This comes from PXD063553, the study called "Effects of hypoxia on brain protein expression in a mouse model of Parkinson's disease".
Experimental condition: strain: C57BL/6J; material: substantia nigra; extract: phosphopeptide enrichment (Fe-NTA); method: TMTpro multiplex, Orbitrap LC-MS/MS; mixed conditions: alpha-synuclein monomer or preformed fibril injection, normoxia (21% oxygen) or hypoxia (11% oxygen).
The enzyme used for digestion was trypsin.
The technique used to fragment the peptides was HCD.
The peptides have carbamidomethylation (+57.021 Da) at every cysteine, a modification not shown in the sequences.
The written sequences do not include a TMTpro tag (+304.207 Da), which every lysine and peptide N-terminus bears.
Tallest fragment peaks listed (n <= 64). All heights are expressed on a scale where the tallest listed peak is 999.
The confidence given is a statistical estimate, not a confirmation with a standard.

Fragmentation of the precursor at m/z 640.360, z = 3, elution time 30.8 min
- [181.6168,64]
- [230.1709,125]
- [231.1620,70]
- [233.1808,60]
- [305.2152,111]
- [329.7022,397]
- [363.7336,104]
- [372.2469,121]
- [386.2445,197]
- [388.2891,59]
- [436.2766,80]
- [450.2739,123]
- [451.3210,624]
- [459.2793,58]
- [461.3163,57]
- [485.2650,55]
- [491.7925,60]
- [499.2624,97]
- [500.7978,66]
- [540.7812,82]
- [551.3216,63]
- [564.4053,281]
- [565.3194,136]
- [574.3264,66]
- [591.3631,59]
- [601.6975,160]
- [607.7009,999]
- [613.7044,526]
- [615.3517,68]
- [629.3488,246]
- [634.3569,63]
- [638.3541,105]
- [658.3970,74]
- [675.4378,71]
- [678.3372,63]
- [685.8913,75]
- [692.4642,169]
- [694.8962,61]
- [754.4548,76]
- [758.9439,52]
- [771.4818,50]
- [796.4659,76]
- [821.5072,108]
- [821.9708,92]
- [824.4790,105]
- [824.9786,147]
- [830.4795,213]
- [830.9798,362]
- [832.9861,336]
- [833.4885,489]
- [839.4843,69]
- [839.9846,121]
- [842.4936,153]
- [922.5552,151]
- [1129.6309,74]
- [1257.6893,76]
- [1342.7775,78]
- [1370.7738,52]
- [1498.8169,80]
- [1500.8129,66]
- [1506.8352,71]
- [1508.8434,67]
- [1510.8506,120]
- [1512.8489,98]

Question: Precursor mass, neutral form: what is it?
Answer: That works out to 1918.058 Da: (m/z − 1.00728) × 3.

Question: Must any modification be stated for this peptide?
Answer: Yes. Present: phosphorylation on S3.

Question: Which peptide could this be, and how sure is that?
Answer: RQS(+79.97)LQTEQIK, very high

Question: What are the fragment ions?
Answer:
  451.3210 y(1)
  564.4053 y(2)
  692.4642 y(3)
  821.5072 y(4)
  922.5552 y(5)
  461.3163 b(1)
  231.1620 b(1)++
  499.2624 b(5)++
  678.3372 b(8)++
  675.4378 y(3)-NH3
  658.3970 b(3)-H3PO4
  329.7022 b(3)-H3PO4++
  771.4818 b(4)-H3PO4
  386.2445 b(4)-H3PO4++
  450.2739 b(5)-H3PO4++
  500.7978 b(6)-H3PO4++
  540.7812 b(6)-H2O++
  1129.6309 b(7)-H3PO4
  565.3194 b(7)-H3PO4++
  1257.6893 b(8)-H3PO4
  629.3488 b(8)-H3PO4++
  1370.7738 b(9)-H3PO4
  685.8913 b(9)-H3PO4++
  607.7009 prec-H3PO4+++
  634.3569 prec-H2O+++
  305.2152 whole tag

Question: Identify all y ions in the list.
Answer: y1, y2, y3, y4 and y5.

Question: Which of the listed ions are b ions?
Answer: b1, b5 and b8.